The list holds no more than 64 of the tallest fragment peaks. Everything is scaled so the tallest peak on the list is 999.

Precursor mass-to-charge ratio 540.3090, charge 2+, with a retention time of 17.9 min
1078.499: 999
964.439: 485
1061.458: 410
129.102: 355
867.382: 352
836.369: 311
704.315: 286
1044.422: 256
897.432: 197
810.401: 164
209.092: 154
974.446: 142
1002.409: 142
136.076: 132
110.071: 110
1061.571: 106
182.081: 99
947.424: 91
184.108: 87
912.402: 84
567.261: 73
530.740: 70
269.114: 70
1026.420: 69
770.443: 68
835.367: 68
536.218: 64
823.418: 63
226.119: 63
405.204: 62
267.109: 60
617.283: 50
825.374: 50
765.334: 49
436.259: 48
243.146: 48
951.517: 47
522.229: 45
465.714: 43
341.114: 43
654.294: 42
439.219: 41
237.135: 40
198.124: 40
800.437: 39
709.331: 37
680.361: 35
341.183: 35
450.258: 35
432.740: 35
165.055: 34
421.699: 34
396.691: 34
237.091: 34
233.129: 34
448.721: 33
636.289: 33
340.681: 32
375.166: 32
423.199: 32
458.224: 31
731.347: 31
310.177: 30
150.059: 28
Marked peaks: 182.081 (y1+); 310.177 (y2+); 439.219 (y3+); 823.418 (y7+); 951.517 (y8+); 770.443 (b7+); 136.076 (imm. Y)
Best hit: KKALEAEKY, probability 90%
Mods: none
Chemical formula: C49H82N12O15
Monoisotopic mass: 1078.6023 Da
Error: +1.1 ppm
Bonds covered: 5 of 8
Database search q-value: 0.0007
From protein: Pleckstrin homology domain-containing family A member 5 (PLEKHA5, Q9HAU0)
Location: 319-327
Observed mass: 1078.603 Da
Likely interfering peptide: NPYSRHSSM (2+), giving 150.059 (y1+); 237.091 (y2+); 375.166 (b3+); 617.283 (y5+); 704.315 (y6+); 867.382 (y7+); 964.439 (y8+)

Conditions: The sample was sourced from Homo sapiens. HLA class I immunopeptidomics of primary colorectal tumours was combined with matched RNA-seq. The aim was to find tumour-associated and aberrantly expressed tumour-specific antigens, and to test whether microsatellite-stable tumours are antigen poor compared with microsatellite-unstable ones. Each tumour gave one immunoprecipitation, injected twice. Recorded for this sample: material: primary tumor tissue (colon); clinical group: colorectal adenocarcinoma; extract: HLA class I peptides (W6/32 immunoprecipitation). The samples were not digested with a protease. These spectra were measured on Orbitrap Ascend.